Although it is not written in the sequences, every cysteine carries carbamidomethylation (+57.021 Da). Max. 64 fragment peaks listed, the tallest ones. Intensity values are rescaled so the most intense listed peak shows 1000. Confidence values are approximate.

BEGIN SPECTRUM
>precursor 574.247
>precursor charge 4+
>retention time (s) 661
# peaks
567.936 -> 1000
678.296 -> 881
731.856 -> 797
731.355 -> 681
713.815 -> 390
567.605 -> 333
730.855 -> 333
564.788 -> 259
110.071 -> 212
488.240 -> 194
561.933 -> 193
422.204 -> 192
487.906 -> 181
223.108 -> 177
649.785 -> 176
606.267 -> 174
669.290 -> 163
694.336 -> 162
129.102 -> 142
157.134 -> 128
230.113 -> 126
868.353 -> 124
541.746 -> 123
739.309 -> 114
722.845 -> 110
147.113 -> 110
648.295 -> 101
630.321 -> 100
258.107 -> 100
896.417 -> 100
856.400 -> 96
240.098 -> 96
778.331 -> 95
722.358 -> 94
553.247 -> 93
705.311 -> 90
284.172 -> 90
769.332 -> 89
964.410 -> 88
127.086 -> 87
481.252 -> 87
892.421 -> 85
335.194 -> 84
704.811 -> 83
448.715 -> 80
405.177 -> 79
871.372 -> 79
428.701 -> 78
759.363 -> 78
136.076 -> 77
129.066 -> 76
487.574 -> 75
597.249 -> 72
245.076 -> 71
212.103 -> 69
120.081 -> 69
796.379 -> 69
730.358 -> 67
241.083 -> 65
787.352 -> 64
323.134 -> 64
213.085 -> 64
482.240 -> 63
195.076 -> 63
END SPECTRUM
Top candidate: SYK(carb)MADEAGSEADHEGTHSTK, toss-up, 60% or (carb)-SYKMADEAGSEADHEGTHSTK, long shot, 25%
The peaks do not settle the modification site.
Protein: Fibrinogen alpha chain (FGA, P02671); Position in protein: 600-620; Precursor neutral mass: 2292.959 Da
Annotated peaks for the first candidate: 147.11 (y1), 335.19 (y3), 630.32 (y6), 759.36 (y7), 896.42 (y8), 448.72 (y8^2), 541.75 (y10^2), 606.27 (y11^2), 649.79 (y12^2), 678.30 (y13^2), 713.82 (y14^2), 778.33 (y15^2), 871.37 (y17^2), 422.20 (b3), 553.25 (b4), 739.31 (b6), 868.35 (b7), 129.10 (y1-H2O), 669.29 (y13-H2O^2), 704.81 (y14-H2O^2), 769.33 (y15-H2O^2), 405.18 (b3-NH3), 223.11 (a2), 240.10 (int. EAG-H2O), 258.11 (int. EAG), 110.07 (Imm-H), 136.08 (Imm-Y), 705.31 (y14-H2O^2 M+1)

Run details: The sample was prepared from Homo sapiens. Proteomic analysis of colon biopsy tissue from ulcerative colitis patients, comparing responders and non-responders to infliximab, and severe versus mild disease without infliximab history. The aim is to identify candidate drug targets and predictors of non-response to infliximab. Experimental condition: material: colon biopsy tissue; clinical group: severe ulcerative colitis; treatment: none (no infliximab history). Digestion was done with trypsin. Recorded with HCD fragmentation (instrument: Orbitrap Exploris 480).